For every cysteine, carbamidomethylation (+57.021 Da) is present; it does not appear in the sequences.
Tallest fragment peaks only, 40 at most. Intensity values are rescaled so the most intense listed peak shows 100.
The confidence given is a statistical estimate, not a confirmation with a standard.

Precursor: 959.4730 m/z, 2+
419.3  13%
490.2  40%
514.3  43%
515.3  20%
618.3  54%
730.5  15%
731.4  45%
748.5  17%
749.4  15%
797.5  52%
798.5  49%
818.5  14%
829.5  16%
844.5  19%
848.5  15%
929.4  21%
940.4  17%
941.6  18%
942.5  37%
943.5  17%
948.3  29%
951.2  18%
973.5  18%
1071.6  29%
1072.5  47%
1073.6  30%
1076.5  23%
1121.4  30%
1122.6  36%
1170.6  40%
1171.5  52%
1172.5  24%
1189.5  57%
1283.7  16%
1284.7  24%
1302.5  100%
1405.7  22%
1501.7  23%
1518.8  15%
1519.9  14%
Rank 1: DSVVSFIVNCPSVGFYK (confidence 90%)
Modified residues: only the fixed ones | Monoisotopic mass: 1916.9342 Da | Precursor mass error: -1.5 ppm | Cleavages seen: 5 of 16 | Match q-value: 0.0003 | Residues whose order the peaks leave open: D1-F6, N9-C10, P11-V13, G14-K17
Assigned peaks: y4 = 514.3, y7 = 797.5, y9 = 1071.6, y10 = 1170.6, y11 = 1283.7, b7 = 748.5, b10 = 1121.4, y8-NH3 = 940.4, b7-H2O = 730.5, b8-H2O = 829.5, y4 isotope = 515.3

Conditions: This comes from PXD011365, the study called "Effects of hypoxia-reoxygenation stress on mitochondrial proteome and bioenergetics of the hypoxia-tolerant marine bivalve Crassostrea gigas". The sample under study is from Magallana gigas. The sample: material: gill mitochondria; extract: phosphoprotein-enriched mitochondrial proteins. The protein sample was treated with trypsin for digestion. These are CID spectra. The fragment scans are low resolution (about ±0.5 m/z).